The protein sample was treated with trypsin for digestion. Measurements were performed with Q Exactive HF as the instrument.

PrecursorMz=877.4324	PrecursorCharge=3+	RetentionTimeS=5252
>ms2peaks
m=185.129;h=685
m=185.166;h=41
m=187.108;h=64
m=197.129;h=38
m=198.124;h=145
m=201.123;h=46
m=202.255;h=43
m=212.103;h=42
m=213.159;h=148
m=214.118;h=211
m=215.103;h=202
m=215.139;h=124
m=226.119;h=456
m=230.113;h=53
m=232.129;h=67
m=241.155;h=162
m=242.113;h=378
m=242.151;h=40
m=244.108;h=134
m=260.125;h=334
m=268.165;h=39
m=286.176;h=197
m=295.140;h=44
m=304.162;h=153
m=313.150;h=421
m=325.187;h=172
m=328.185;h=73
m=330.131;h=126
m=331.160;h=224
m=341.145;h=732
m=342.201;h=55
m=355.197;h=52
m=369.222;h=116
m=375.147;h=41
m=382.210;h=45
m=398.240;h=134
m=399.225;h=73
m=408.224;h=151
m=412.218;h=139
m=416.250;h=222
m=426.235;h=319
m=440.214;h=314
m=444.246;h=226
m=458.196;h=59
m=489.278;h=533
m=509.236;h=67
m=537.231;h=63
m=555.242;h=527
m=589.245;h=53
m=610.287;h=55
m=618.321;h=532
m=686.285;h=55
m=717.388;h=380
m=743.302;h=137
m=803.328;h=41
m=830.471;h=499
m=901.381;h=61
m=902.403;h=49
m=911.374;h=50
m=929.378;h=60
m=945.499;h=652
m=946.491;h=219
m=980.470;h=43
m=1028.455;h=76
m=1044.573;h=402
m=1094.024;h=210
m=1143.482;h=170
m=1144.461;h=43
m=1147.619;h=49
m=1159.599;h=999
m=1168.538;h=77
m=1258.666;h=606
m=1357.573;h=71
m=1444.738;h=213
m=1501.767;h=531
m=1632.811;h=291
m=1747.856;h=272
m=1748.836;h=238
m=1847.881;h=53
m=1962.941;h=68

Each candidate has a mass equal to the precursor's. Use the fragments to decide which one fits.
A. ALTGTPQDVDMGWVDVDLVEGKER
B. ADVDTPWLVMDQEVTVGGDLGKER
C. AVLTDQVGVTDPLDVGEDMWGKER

The answer is A, ALTGTPQDVDMGWVDVDLVEGKER.

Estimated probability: 99%
Ion assignments: 1159.599: y10 | 341.145: int PQD | 185.129: b2 | 945.499: y8 | 1258.666: y11 | 489.278: y4 | 618.321: y5 | 1501.767: y13 | 555.242: int PQDVD | 830.471: y7 | 226.119: int PQ | 1044.573: y9 | 717.388: y6 | 242.113: int TGT-H2O | 260.125: int TGT | 426.235: b5-H2O | 440.214: int PQDV | 1632.811: y14 | 444.246: b5 | 416.250: a5 | 1444.738: y12 | 1094.024: y19²⁺ | 215.103: int DV | 286.176: b3 | 325.187: b4-H2O | 304.162: y2 | 213.159: int LV | 198.124: int PQ-CO | 244.108: int GW | 330.131: int DVD | 215.139: int LT | 1168.538: b12-H2O | 328.185: int VDL | 399.225: int LVEG | 187.108: int DV-CO | 686.285: int PQDVDM | 342.201: int LVE | 980.470: b10-H2O | 375.147: int MGW | 185.166: int LV-CO | 268.165: b3-H2O | 197.129: int LT-H2O